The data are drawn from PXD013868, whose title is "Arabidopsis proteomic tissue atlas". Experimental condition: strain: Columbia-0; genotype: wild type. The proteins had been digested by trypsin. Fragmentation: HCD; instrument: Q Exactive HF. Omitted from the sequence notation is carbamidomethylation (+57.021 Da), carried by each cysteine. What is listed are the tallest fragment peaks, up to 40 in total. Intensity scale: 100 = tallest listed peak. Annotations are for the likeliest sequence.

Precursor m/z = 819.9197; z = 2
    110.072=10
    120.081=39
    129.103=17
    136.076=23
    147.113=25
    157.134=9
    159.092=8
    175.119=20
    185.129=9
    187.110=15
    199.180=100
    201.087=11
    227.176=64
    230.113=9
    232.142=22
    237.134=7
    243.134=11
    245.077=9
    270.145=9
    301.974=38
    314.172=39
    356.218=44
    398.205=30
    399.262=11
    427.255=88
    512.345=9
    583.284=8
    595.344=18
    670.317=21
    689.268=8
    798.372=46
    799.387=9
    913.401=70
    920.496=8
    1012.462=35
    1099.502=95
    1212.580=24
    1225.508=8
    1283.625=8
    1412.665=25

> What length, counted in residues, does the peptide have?
16 residues.

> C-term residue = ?
Glutamate, symbol E.

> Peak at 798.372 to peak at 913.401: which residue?
Between the peaks lies a gap of 115.029, matching aspartate (D), for which the residue mass is 115.027.

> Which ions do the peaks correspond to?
{"y3": 398.205, "y5": 583.284, "y6": 670.317, "y8": 798.372, "y9": 913.401, "y10": 1012.462, "y11": 1099.502, "y12": 1212.580, "y13": 1283.625, "y14": 1412.665, "b2": 227.176, "b3": 356.218, "b4": 427.255, "y2-H2O": 243.134, "a2": 199.180, "a4": 399.262, "internal AL-CO": 157.134, "internal AL": 185.129, "internal SV": 187.110, "internal EA": 201.087, "internal IEA": 314.172, "immonium H": 110.072}

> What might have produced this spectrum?
* IIEALSVDGASGQHIE 0.99

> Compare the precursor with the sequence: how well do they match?
From the calculated m/z, 819.9203, an error of -0.7 ppm follows.